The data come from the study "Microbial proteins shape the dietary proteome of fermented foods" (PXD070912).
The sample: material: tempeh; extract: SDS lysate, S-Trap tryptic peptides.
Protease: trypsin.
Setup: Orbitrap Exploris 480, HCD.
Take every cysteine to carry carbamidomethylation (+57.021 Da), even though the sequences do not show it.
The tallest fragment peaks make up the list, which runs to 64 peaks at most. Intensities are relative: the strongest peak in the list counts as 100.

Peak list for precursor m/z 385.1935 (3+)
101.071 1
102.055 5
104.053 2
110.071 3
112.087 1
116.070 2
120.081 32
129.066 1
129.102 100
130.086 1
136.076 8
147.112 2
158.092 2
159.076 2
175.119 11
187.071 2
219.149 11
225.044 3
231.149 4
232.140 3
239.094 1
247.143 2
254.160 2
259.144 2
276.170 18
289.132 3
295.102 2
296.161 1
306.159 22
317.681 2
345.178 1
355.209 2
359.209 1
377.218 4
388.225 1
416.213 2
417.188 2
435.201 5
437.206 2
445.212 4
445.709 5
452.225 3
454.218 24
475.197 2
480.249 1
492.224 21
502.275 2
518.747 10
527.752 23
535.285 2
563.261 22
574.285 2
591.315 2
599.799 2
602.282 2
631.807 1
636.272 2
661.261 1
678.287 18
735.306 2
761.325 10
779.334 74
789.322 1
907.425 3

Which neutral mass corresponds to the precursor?
1152.559 Da = 3 × (m/z − 1.00728).

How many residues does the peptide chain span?
10 amino acid residues.

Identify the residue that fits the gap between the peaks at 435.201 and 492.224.
The gap comes to 57.023. The residue that fits is glycine (G), residue mass 57.021.

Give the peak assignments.
101.071 AG-CO internal; 102.055 immonium E; 104.053 immonium M; 112.087 immonium R-NH3; 120.081 immonium F; 129.066 AG internal; 158.092 y(1)-NH3; 159.076 DA-CO internal; 175.119 y(1); 187.071 DA internal; 219.149 a(2); 247.143 b(2); 276.170 FK internal; 289.132 y(2)-NH3; 296.161 b(5)^2; 306.159 y(2); 345.178 KTD internal; 359.209 FKT-H2O internal; 377.218 FKT internal; 416.213 KTDA internal; 417.188 y(3)-H2O; 435.201 y(3); 445.212 y(8)-H2O^2; 445.709 y(8)-NH3^2; 454.218 y(8)^2; 475.197 y(4)-NH3; 492.224 y(4); 518.747 y(9)-H2O^2; 527.752 y(9)^2; 563.261 y(5); 574.285 b(5)-NH3; 591.315 b(5); 661.261 y(6)-NH3; 678.287 y(6); 761.325 y(7)-H2O; 779.334 y(7); 907.425 y(8)

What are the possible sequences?
VFKTDAGEMR
Confidence in the match: firm, 99%
Lower-ranked matches: none found

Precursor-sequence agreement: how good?
The theoretical m/z is 385.1939, which gives an error of -0.9 ppm.

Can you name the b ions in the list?
b2 and b5.

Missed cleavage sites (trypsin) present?
Missed after K3; count 1.

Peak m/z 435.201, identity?
m/z 435.201 is identified as y(3), representing the last 3 residues (EMR), charge 1+.